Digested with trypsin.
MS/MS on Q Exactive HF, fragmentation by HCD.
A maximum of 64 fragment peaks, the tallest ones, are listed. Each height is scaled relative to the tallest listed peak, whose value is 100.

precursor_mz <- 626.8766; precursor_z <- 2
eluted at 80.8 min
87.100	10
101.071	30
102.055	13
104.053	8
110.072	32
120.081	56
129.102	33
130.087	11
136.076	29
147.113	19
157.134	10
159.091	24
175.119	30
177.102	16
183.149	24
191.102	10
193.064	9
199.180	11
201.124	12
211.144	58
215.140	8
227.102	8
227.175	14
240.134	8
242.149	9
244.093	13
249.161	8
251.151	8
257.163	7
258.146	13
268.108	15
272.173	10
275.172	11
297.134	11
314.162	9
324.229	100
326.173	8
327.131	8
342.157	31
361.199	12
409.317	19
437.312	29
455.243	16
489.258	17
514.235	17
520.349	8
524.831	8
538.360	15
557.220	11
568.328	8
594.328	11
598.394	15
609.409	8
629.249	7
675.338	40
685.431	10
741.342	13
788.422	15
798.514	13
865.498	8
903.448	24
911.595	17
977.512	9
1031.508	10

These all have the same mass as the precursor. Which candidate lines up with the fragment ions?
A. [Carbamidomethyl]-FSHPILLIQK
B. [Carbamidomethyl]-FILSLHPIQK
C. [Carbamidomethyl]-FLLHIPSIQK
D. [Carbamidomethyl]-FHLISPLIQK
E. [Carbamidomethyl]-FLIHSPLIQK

Answer: D
The matched b and y ions number 4 for A, 4 for B, 6 for C, 11 for D and 7 for E.

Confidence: high, 85%
Interpreted peaks: 147.11 (y1 +K), 275.17 (y2 +Q), 598.39 (y5 +PLI), 685.43 (y6 +S), 798.51 (y7 +I), 911.60 (y8 +L), 524.83 (y9^2+ +H), 342.16 (b2 +[Carbamidomethyl]-FH), 455.24 (b3 +L), 568.33 (b4 +I), 865.50 (b7 +SPL), 129.10 (y1-H2O), 130.09 (y1-NH3), 257.16 (y2-H2O), 258.15 (y2-NH3), 177.10 (a1), 314.16 (a2), 324.23 (int. PLI), 101.07 (Imm-Q), 110.07 (Imm-H), 120.08 (Imm-F)